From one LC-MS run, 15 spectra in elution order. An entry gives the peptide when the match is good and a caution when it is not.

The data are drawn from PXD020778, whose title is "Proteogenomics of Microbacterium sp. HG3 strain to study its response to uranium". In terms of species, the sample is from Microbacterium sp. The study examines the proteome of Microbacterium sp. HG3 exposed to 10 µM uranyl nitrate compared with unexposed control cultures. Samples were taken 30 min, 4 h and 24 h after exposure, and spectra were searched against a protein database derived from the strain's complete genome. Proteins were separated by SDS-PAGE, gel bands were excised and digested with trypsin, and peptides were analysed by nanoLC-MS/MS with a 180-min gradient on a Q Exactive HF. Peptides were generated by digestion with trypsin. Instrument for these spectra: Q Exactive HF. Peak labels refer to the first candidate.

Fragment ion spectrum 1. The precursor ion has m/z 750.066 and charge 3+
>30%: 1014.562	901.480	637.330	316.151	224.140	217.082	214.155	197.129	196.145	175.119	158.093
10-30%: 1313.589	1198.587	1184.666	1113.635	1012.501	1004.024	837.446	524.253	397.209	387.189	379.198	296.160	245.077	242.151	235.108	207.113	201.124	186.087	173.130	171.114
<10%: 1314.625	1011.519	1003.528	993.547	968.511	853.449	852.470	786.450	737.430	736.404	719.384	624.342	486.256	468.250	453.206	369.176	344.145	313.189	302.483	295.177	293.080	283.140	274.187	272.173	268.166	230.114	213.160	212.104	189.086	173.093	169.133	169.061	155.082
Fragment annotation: 175.12 (y(1)), 453.21 (y(3)), 524.25 (y(4)), 637.33 (y(5)), 736.40 (y(6)), 837.45 (y(7)), 993.55 (y(9)), 853.45 (y(16)++), 1003.53 (y(19)++), 242.15 (b(2)), 313.19 (b(3)), 158.09 (y(1)-NH3), 719.38 (y(6)-NH3), 224.14 (b(2)-H2O), 295.18 (b(3)-H2O), 296.16 (b(3)-NH3), 397.21 (b(4)-NH3), 624.34 (b(6)-NH3), 214.16 (a(2)), 1004.02 (y(19)++ isotope)
Match: QLATQVEAARDAGVTVIAYDR picked at isotope +1
Reliability: almost certain
Other possibilities: nothing close

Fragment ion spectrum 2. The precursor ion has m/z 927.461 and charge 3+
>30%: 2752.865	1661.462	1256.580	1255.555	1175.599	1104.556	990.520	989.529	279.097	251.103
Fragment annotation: 989.53 (y(11)), 1104.56 (y(12)), 1175.60 (y(13)), 279.10 (b(2)), 1255.56 (b(11)), 251.10 (a(2))
Match: DYLDESGGRYVHVIADGGVGTSGDIVK picked at isotope +1
Reliability: about even
Other possibilities: nothing close

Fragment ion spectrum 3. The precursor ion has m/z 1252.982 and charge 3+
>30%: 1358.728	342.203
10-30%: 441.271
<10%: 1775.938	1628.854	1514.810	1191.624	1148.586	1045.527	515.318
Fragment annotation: 515.32 (y(5)), 1191.62 (y(13)), 1358.73 (y(26)++), 342.20 (b(3)), 441.27 (b(4))
Match: LEVVVENADAPVTISC[Carbamidomethyl]QLLNRQDGAGVYAGTPIGTK picked at isotope +1
Reliability: about even
Other possibilities: nothing close

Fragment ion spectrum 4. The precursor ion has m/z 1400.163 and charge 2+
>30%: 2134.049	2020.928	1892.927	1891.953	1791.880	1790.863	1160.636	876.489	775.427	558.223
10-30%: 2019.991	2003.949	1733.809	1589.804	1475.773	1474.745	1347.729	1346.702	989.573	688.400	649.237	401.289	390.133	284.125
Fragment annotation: 401.29 (y(3)), 688.40 (y(6)), 775.43 (y(7)), 876.49 (y(8)), 989.57 (y(9)), 1160.64 (y(11)), 1346.70 (y(12)), 1474.75 (y(13)), 1589.80 (y(14)), 1790.86 (y(17)), 2019.99 (y(19)), 390.13 (b(3)-NH3), 649.24 (b(5)-NH3), 1791.88 (y(17) isotope)
Match: QYDC[Carbamidomethyl]VLQTGGSDQWGNLTSGTELIR picked at isotope +1
Reliability: more likely than not
Other possibilities: nothing close

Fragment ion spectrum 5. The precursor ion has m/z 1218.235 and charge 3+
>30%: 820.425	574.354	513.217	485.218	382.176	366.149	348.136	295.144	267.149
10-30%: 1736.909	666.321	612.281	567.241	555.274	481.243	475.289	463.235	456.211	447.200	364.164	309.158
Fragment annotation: 475.29 (y(4)), 574.35 (y(5)), 820.43 (y(7)), 366.15 (b(3)), 513.22 (b(4)), 612.28 (b(5)), 348.14 (b(3)-H2O), 267.15 (FF-CO internal), 295.14 (FF internal), 364.16 (SFF-H2O internal), 382.18 (SFF internal), 456.21 (PTQE internal), 481.24 (SFFV internal), 555.27 (PTQEV internal)
Match: MSFFVQPTQEVYEGMVIGENSRADDMDVNITK picked at isotope +2
Reliability: about even
Other possibilities: MSFFVQPTEEVYEGMVIGENSRADDMDVNITK picked at isotope +1, less likely

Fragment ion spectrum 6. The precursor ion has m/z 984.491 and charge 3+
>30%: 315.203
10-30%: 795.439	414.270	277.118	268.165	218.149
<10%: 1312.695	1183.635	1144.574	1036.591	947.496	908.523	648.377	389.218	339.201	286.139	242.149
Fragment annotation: 218.15 (y(2)), 315.20 (y(3)), 414.27 (y(4)), 648.38 (y(6)), 795.44 (y(7)), 908.52 (y(8)), 1036.59 (y(9)), 1183.64 (y(10)), 1312.70 (y(11)), 1144.57 (b(12)), 242.15 (y(5)-H2O++), 389.22 (y(7)-H2O++), 268.17 (b(3)-H2O), 277.12 (EF internal), 286.14 (GVE internal)
Match: ALTDATESAKGVETTYEFQLFFSVPAK picked at isotope +1
Reliability: highly likely
Other possibilities: nothing close

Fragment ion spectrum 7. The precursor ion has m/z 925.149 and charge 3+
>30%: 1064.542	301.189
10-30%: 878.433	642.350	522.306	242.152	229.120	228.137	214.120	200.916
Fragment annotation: 522.31 (y(4)), 1064.54 (y(10)), 214.12 (b(2)), 642.35 (b(6)), 878.43 (y(8)-H2O), 229.12 (VE internal)
Match: NVTVEVVQLQIDLDAAPASTADAYLR picked at isotope +1
Reliability: less likely
Other possibilities: NVTVEVVQLQ[Deamidated]IDLDAAPASTADAYLR, less likely; NVTVEVVQ[Deamidated]LQIDLDAAPASTADAYLR, less likely

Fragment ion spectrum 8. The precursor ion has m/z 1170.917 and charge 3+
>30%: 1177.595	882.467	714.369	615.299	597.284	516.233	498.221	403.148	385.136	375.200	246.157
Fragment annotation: 246.16 (y(2)), 375.20 (y(3)), 1177.60 (y(10)), 403.15 (b(4)), 516.23 (b(5)), 615.30 (b(6)), 714.37 (b(7)), 385.14 (b(4)-H2O), 498.22 (b(5)-H2O), 597.28 (b(6)-H2O), 882.47 (b(9)-H2O)
Match: EASDLVVVSLFVNPTQFGANEDLSAYPRDEAR picked at isotope +1
Reliability: about even
Other possibilities: nothing close

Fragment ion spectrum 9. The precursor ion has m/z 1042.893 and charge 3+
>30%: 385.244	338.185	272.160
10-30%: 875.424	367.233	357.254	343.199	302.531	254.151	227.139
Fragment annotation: 338.19 (y(2)), 272.16 (b(3)), 385.24 (b(4)), 254.15 (b(3)-H2O), 367.23 (b(4)-H2O)
Match: SALLIAALMQSPELLLDATADRLHQDYR picked at isotope +2
Reliability: about even
Other possibilities: nothing close

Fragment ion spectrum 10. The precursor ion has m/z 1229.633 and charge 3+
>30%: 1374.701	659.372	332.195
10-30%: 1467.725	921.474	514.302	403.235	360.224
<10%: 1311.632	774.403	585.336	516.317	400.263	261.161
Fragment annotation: 360.22 (y(4)), 659.37 (y(7)), 774.40 (y(8)), 921.47 (y(9)), 1374.70 (y(13)), 332.20 (b(3)), 516.32 (b(5)), 585.34 (b(6)-H2O), 261.16 (FL internal), 403.24 (AFLA internal)
Match: LAFLASLEPFLVQRDDNPEGVPQEVFDGIEAAAK picked at isotope +1
Reliability: about even
Other possibilities: nothing close

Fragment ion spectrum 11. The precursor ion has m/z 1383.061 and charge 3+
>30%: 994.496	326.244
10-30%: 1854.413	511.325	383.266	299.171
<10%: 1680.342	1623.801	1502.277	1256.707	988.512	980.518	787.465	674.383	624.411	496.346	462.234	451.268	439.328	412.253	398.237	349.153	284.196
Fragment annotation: 451.27 (y(3)), 994.50 (y(7)), 326.24 (b(3)), 439.33 (b(4)), 496.35 (b(5)), 624.41 (b(6)), 787.47 (b(7)), 1256.71 (b(11)), 299.17 (IGQ internal), 349.15 (GQY internal), 383.27 (LVIG internal), 398.24 (VIGQ internal), 462.23 (IGQY internal)
Match: ILVIGQYLDQLESLSEALNAPQITGATPVDEREELYR picked at isotope +3
Reliability: about even
Other possibilities: nothing close

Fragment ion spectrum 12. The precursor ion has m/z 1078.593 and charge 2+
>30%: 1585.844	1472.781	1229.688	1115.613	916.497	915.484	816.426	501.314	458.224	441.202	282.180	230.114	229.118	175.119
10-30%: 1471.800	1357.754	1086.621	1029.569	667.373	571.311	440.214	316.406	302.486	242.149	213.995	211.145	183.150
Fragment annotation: 175.12 (y(1)), 501.31 (y(5)), 816.43 (y(8)), 915.48 (y(9)), 1115.61 (y(11)), 1357.75 (y(13)), 1472.78 (y(14)), 1585.84 (y(15)), 230.11 (b(2)), 458.22 (b(4)), 571.31 (b(5)), 440.21 (b(4)-H2O), 441.20 (b(4)-NH3), 667.37 (b(6)-NH3), 229.12 (ID internal)
Match: QTIDLLDQ[Deamidated]LSIVAEDAALAR
Reliability: more likely than not
Other possibilities: QTIDLLDQLSIVAEDAALAR picked at isotope +1, less likely

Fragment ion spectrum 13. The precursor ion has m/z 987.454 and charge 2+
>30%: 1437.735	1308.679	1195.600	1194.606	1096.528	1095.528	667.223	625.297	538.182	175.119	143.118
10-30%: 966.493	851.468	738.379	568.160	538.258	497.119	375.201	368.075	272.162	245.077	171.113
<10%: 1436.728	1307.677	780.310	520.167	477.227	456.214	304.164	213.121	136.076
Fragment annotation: 175.12 (y(1)), 304.16 (y(2)), 375.20 (y(3)), 538.26 (y(4)), 625.30 (y(5)), 738.38 (y(6)), 851.47 (y(7)), 966.49 (y(8)), 1095.53 (y(9)), 1194.61 (y(10)), 1307.68 (y(11)), 1436.73 (y(12)), 171.11 (b(2)), 272.16 (b(3)), 538.18 (b(5)), 667.22 (b(6)), 780.31 (b(7)), 520.17 (b(5)-H2O), 143.12 (a(2)), 245.08 (DE internal), 368.08 (TC[Trioxidation]D internal), 497.12 (TC[Trioxidation]DE internal), 136.08 (Imm-Y), 1096.53 (y(9) isotope)
Match: AVTC[Trioxidation]DEIVEDLLSYAER
Reliability: highly likely
Other possibilities: nothing close

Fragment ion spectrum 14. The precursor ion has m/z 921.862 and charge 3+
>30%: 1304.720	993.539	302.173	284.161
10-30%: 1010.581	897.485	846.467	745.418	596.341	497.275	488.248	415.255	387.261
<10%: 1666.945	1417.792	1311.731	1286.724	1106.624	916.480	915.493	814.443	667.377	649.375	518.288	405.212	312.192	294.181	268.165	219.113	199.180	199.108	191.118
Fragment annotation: 405.21 (y(3)), 518.29 (y(4)), 1286.72 (y(24)++), 302.17 (b(3)), 415.26 (b(4)), 1010.58 (b(10)), 284.16 (b(3)-H2O), 1311.73 (b(13)-H2O), 387.26 (a(4)), 268.17 (PVA internal), 294.18 (TIP-H2O internal), 312.19 (TIP internal), 596.34 (PVATQV internal)
Match: TSLIPVATQVAFTIPTIFTGAILTER picked at isotope +3
Reliability: about even
Other possibilities: nothing close

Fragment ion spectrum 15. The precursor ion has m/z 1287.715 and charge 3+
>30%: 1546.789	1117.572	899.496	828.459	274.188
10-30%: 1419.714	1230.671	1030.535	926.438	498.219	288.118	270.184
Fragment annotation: 274.19 (y(2)), 828.46 (y(8)), 899.50 (y(9)), 1030.54 (y(10)), 1117.57 (y(11)), 1546.79 (y(16)), 1230.67 (y(38)+++), 270.18 (VGI internal)
Match: LGKPVGIC[Carbamidomethyl]GEAAADPLLAVVLVGLGATSLSMAPSALADVR picked at isotope +1
Reliability: about even
Other possibilities: nothing close